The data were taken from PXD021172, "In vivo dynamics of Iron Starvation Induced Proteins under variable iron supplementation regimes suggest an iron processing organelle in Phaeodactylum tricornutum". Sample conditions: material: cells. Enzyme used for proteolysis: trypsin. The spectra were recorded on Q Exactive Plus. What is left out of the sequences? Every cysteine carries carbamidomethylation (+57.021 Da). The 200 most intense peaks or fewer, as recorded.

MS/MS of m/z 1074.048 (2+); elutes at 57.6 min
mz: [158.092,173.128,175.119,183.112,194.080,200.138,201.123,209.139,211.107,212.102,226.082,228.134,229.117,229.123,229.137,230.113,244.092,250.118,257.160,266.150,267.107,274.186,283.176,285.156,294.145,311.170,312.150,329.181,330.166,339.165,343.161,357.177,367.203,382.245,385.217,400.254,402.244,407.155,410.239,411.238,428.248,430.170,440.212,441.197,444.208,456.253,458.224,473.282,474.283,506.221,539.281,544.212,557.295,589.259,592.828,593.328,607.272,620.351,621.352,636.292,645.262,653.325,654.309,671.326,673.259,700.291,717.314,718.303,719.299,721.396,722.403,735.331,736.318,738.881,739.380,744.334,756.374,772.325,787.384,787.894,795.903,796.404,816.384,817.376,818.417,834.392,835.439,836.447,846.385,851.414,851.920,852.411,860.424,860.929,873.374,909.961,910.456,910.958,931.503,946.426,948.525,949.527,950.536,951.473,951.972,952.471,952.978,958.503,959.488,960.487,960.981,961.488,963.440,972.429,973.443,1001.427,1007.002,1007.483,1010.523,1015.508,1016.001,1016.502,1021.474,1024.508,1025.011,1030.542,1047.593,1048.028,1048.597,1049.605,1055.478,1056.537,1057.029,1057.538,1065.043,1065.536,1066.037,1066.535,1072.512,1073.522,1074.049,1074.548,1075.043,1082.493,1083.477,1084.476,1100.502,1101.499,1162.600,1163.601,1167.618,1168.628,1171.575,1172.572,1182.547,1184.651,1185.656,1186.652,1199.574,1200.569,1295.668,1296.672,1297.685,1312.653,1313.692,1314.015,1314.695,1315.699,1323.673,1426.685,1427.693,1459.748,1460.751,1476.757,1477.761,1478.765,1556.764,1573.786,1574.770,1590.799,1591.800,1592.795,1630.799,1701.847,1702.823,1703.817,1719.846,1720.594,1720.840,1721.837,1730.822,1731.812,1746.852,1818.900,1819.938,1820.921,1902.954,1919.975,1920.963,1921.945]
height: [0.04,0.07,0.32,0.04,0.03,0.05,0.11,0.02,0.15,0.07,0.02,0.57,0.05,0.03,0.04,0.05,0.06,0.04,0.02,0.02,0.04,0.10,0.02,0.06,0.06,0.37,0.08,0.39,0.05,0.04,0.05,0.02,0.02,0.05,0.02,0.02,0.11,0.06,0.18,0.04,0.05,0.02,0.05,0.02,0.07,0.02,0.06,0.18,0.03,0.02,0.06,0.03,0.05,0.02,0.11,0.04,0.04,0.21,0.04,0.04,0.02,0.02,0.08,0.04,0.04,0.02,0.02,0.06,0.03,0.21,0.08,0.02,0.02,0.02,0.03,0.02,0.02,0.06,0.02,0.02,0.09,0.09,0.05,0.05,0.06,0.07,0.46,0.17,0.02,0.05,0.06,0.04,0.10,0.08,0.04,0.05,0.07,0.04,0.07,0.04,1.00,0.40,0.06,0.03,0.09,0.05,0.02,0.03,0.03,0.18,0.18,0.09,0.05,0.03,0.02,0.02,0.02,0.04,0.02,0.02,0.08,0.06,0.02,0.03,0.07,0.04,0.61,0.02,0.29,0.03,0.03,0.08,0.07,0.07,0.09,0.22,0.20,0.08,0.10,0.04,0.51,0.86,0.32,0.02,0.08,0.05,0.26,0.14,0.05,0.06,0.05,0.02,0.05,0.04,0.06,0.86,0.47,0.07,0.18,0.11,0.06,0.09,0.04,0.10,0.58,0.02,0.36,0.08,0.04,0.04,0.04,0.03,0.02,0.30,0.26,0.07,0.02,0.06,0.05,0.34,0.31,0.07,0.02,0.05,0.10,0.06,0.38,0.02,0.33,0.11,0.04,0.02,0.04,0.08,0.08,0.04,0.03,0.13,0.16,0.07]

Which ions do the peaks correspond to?
y1 +R = 175.12, y2 +V = 274.19, y3 +Q = 402.24, y4 +A = 473.28, y5 +F = 620.35, y6 +T = 721.40, y7 +N = 835.44, y8 +L = 948.53, y9 +V = 1047.59, y10 +H = 1184.65, y10++ = 592.83, y11 +E = 1313.69, y12 +Y = 1476.76, y12++ = 738.88, y13 +N = 1590.80, y13++ = 795.90, y14 +E = 1719.85, y14++ = 860.42, y15 +V = 1818.90, y15++ = 909.96, y16 +T = 1919.98, y16++ = 960.49, y17++ +Q = 1024.51, b2 +VQ = 228.13, b3 +T = 329.18, b4 +V = 428.25, b5 +E = 557.30, b6 +N = 671.33, b7 +Y = 834.39, b8 +E = 963.44, b9 +H = 1100.50, b10 +V = 1199.57, b11 +L = 1312.65, b12 +N = 1426.69, y1-NH3 = 158.09, y2-NH3 = 257.16, y3-NH3 = 385.22, y4-NH3 = 456.25, y7-NH3 = 818.42, y8-NH3 = 931.50, y10-NH3 = 1167.62, y11-H2O = 1295.67, y11-NH3 = 1296.67, y13-NH3 = 1573.79, y13-NH3++ = 787.38, y14-H2O = 1701.85, y14-NH3 = 1702.82, y14-H2O++ = 851.41, y14-NH3++ = 851.92, y16-H2O++ = 951.47, y16-NH3++ = 951.97, y17-H2O++ = 1015.51, y17-NH3++ = 1016.00, b2-NH3 = 211.11, b3-H2O = 311.17, b3-NH3 = 312.15, b4-H2O = 410.24, b5-H2O = 539.28, b6-H2O = 653.33, b6-NH3 = 654.31, b7-H2O = 816.38, b7-NH3 = 817.38, b9-H2O = 1082.49, b9-NH3 = 1083.48, b10-NH3 = 1182.55, a2 = 200.14, a4 = 400.25, a10 = 1171.58, p-H2O++ = 1065.04, p-NH3++ = 1065.54, p++ = 1074.05, int(TV-CO) = 173.13, int(TV-H2O) = 183.11, int(TV) = 201.12, int(QT-H2O) = 212.10, int(EN-H2O) = 226.08, int(VE) = 229.12, int(QT) = 230.11, int(EN) = 244.09, int(EH) = 267.11, int(TVE) = 330.17, int(VEN) = 343.16, int(ENY) = 407.16, int(YEH) = 430.17, int(TVEN) = 444.21, int(QTVE) = 458.22, int(VENY) = 506.22, int(NYEH) = 544.21, b2 M+1 = 229.14, y4 M+1 = 474.28, y10++ M+1 = 593.33, y5 M+1 = 621.35, y6 M+1 = 722.40, y12++ M+1 = 739.38, y13++ M+1 = 796.40, y7 M+1 = 836.45, y14++ M+1 = 860.93, y15++ M+1 = 910.46, y15++ M+2 = 910.96, y8 M+1 = 949.53, y8 M+2 = 950.54, y16-NH3++ M+1 = 952.47, y16-NH3++ M+2 = 952.98, y16++ M+1 = 960.98, y16++ M+2 = 961.49, y17-NH3++ M+1 = 1016.50, y17++ M+1 = 1025.01, y9 M+1 = 1048.60, y9 M+2 = 1049.61, p-NH3++ M+1 = 1066.04, p-NH3++ M+2 = 1066.54, p++ M+1 = 1074.55, p++ M+2 = 1075.04, b9-NH3 M+1 = 1084.48, b9 M+1 = 1101.50, y10-NH3 M+1 = 1168.63, a10 M+1 = 1172.57, y10 M+1 = 1185.66, y10 M+2 = 1186.65, b10 M+1 = 1200.57, y11-NH3 M+1 = 1297.69, y11 M+1 = 1314.70, y11 M+2 = 1315.70, b12 M+1 = 1427.69, y12 M+1 = 1477.76, y12 M+2 = 1478.77, y13 M+1 = 1591.80, y13 M+2 = 1592.80, y14-NH3 M+1 = 1703.82, y14 M+1 = 1720.84, y14 M+2 = 1721.84, y16 M+1 = 1920.96

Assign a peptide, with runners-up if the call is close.
VQTVENYEHVLNTFAQVR 0.99